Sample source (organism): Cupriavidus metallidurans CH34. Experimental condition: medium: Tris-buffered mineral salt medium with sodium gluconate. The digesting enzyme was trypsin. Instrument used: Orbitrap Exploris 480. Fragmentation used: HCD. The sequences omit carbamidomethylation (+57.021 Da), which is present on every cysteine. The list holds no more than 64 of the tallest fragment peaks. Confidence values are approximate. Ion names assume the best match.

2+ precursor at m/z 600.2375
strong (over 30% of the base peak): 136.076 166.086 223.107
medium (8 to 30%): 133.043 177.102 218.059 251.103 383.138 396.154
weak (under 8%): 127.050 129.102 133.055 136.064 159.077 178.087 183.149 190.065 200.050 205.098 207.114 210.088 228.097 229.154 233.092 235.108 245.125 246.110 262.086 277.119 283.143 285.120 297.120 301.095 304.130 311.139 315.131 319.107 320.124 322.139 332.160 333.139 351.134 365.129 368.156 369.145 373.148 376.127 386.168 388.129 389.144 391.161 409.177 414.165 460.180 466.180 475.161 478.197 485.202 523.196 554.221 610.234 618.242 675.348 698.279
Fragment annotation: 133.043 = imm C(cam) | 136.076 = imm Y | 159.077 = int(AS) | 166.086 = y1 | 190.065 = int(CG-28) | 205.098 = y2-18 | 207.114 = int(YA-28) | 218.059 = int(CG) | 223.107 = y2 | 228.097 = int(ASS-18) | 233.092 = b2-18 | 235.108 = int(YA) | 246.110 = int(ASS) | 251.103 = b2 | 262.086 = int(TC) | 301.095 = int(GTC-18) | 304.130 = int(SYA-18) | 319.107 = int(GTC) | 322.139 = int(SYA) | 333.139 = int(SSGT) | 365.129 = y3-18 | 376.127 = int(GTCG) | 383.138 = y3 | 386.168 = a3 | 396.154 = b3-18 | 414.165 = b3 | 485.202 = b4 | 523.196 = y5-18 | 554.221 = b5-18 | 610.234 = y6-18 | 698.279 = b7-18
Best candidate: YSYASSGTCGF
Conf.: 0.99
Mods: only the fixed ones | Monoisotopic mass: 1198.4601 Da | Mass error: +0.3 ppm | Share of listed intensity explained: 79% | Bonds covered: 6 of 10 | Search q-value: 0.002 | Protein: Extra-cytoplasmic Solute Receptor protein (bug, Q1LR19) | Location: 155-165 | Protein's organism: Cupriavidus metallidurans | Peptide ends: one end was not made by the enzyme